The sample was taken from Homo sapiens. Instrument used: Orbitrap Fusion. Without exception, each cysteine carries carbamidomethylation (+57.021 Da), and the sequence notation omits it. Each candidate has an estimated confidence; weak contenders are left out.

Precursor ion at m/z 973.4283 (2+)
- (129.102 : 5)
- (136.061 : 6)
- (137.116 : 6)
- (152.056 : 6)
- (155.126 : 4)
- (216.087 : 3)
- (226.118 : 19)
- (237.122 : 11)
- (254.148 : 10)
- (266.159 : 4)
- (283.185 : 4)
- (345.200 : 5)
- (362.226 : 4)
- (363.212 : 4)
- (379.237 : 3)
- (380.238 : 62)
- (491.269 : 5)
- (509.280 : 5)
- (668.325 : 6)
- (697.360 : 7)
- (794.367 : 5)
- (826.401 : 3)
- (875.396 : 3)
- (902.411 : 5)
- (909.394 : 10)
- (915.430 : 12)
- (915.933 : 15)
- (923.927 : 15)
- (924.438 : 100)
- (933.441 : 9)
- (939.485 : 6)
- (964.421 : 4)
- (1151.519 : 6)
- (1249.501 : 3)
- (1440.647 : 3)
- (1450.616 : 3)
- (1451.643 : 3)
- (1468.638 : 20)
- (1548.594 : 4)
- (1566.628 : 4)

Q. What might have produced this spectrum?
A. SR(+10)PTSEGS(ph)DIESTEPQK(+8) - probable

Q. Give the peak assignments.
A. {"precursor-98^2": 924.438, "y3": 380.238, "b14-98": 1468.638, "int(PQ)": 226.118, "b2-17": 237.122, "b9-98": 909.394, "b2": 254.148, "y6": 697.360, "b11-98": 1151.519, "y1-18": 137.116, "y8": 939.485, "b6": 668.325, "y4-18": 491.269, "b8-98": 794.367, "y4": 509.280, "b14": 1566.628, "y1": 155.126, "y3-18": 362.226, "precursor-18^2": 964.421, "y2-17": 266.159, "b14-18": 1548.594, "y3-17": 363.212, "y2": 283.185, "y7": 826.401, "b11": 1249.501}

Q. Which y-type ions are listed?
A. y1, y2, y3, y4, y6, y7 and y8.